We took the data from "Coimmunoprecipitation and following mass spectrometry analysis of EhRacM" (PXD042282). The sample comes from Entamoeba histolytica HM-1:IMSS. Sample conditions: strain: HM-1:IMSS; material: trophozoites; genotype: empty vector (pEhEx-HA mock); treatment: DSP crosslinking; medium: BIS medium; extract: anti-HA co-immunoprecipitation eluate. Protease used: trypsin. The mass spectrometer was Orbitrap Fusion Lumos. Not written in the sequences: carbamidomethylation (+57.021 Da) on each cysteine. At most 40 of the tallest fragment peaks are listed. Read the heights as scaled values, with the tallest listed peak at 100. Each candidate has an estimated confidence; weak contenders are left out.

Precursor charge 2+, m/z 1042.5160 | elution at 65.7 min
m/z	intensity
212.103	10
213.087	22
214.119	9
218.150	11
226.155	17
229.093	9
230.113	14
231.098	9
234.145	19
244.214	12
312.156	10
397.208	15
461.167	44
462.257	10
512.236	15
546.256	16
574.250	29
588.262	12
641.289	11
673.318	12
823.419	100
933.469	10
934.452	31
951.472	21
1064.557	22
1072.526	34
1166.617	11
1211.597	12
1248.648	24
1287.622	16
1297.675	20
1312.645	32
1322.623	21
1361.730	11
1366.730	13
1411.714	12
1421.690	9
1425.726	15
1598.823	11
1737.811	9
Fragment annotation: b2-H2O+ = 213.087 | VN internal = 214.119 | NN internal = 229.093 | b2+ = 231.098 | b3-H2O+ = 312.156 | y3+ = 397.208 | y4+ = 512.236 | b6-H2O+ = 641.289 | y7+ = 823.419 | y8-H2O+ = 933.469 | y8-NH3+ = 934.452 | y8+ = 951.472 | y9+ = 1064.557 | y10+ = 1211.597 | y11-CH4SO+ = 1248.648 | y11+ = 1312.645 | y12-CH4SO+ = 1361.730 | y12+ = 1425.726
Best candidate: ETVNNTLTM(ox)IQPTLDSYK (prob. 99%)
Mods: oxidation on M9
Calculated mass: 2083.0143 Da
Bond coverage: 9 of 17
Order taken from the database: E1-T2, V3-T6, P12-L14, S16-K18